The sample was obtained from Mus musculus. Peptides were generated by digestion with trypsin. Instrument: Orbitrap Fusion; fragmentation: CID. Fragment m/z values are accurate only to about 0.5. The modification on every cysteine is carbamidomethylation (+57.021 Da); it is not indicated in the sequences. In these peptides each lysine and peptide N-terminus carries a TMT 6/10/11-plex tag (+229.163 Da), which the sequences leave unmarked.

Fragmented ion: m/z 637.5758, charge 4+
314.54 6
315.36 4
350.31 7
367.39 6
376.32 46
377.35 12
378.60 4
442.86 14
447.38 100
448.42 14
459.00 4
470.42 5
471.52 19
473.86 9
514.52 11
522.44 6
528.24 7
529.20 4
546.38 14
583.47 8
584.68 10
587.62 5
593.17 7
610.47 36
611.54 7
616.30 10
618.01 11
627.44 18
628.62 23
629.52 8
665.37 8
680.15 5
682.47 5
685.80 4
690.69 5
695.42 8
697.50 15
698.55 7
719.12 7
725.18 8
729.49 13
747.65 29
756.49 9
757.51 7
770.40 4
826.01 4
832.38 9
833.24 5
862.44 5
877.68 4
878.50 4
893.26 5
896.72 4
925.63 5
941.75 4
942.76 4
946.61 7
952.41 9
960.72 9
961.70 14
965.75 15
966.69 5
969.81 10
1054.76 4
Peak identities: -
Rank 1: none found
Observed mass: 2546.274 Da